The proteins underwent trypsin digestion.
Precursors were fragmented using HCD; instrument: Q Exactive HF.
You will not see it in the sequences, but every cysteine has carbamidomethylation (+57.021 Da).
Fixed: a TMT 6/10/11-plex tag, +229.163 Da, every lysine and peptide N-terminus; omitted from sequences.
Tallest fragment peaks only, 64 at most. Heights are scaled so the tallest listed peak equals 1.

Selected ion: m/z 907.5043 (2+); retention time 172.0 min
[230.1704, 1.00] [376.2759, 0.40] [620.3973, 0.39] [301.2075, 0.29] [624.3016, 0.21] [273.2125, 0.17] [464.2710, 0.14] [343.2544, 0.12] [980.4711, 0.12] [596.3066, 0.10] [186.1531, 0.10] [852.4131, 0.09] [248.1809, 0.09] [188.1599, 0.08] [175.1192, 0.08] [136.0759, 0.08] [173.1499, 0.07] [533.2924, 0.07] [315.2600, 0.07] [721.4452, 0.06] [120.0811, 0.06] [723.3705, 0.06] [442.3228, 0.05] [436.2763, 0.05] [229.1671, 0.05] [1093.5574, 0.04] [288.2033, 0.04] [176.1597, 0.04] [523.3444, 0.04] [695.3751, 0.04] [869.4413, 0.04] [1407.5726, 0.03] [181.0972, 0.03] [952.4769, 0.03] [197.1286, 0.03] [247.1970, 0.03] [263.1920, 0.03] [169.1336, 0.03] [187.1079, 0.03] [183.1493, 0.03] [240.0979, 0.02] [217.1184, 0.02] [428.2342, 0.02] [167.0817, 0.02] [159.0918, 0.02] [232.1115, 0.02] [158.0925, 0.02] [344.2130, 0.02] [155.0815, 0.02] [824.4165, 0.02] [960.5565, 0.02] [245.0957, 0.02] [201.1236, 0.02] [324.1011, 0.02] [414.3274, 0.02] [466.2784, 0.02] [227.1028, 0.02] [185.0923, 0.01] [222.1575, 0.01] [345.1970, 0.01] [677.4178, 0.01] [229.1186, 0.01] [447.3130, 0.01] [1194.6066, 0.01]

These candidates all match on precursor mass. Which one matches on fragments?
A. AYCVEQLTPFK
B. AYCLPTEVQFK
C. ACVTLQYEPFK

Answer: A

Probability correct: 99%
Matched peaks: y1+ = 376.2759; y2+ = 523.3444; y3+ = 620.3973; y4+ = 721.4452; b1+ = 301.2075; b2+ = 464.2710; b3+ = 624.3016; b4+ = 723.3705; b5+ = 852.4131; b6+ = 980.4711; b7+ = 1093.5574; b8+ = 1194.6066; a1+ = 273.2125; a2+ = 436.2763; a3+ = 596.3066; a4+ = 695.3751; a5+ = 824.4165; a6+ = 952.4769; int VE-CO = 201.1236; int VE = 229.1186; int YC = 324.1011; imm. F = 120.0811; imm. Y = 136.0759; cleaved tag = 230.1704